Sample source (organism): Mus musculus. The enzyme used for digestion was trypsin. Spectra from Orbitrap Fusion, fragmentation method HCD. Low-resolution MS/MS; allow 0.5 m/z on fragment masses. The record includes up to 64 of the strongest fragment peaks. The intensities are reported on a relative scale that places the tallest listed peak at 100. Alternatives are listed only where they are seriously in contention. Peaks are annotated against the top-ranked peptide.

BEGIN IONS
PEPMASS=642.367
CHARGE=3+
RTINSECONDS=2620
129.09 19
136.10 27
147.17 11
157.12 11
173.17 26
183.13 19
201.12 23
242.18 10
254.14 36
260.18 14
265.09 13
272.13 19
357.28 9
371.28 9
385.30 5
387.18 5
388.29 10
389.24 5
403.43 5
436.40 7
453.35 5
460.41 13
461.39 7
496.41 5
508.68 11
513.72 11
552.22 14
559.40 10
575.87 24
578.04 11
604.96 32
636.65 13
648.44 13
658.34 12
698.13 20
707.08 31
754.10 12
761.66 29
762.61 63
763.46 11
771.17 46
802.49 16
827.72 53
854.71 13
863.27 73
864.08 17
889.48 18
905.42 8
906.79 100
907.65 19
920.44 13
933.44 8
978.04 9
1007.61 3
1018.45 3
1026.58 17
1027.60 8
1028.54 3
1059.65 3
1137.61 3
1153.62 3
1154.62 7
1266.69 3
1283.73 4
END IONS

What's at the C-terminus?
Lysine, K.

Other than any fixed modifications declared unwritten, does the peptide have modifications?
No reportable modification.

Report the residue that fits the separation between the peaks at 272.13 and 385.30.
Taking the difference yields 113.17, in agreement with leucine or isoleucine (L/I), residue mass 113.08.

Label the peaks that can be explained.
[(147.17, "y1"), (260.18, "y2"), (388.29, "y3"), (648.44, "y5"), (889.48, "y7"), (1026.58, "y8"), (513.72, "y8^2"), (1154.62, "y9"), (578.04, "y9^2"), (1283.73, "y10"), (707.08, "y11^2"), (771.17, "y12^2"), (827.72, "y13^2"), (552.22, "y13^3"), (863.27, "y14^2"), (575.87, "y14^3"), (906.79, "y15^2"), (604.96, "y15^3"), (201.12, "b2"), (272.13, "b3"), (385.30, "b4"), (129.09, "y1-H2O"), (242.18, "y2-H2O"), (371.28, "y3-NH3"), (1137.61, "y9-NH3"), (1266.69, "y10-NH3"), (183.13, "b2-H2O"), (254.14, "b3-H2O"), (1018.45, "b9-H2O"), (173.17, "a2"), (357.28, "a4"), (636.65, "p-H2O^3"), (1027.60, "y8+i")]

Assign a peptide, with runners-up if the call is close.
LSALQEEKHQLFLQLK
Match confidence: 0.99
Alternatives: none

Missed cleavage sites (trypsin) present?
It contains 1, located after K8.

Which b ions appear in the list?
b2, b3 and b4.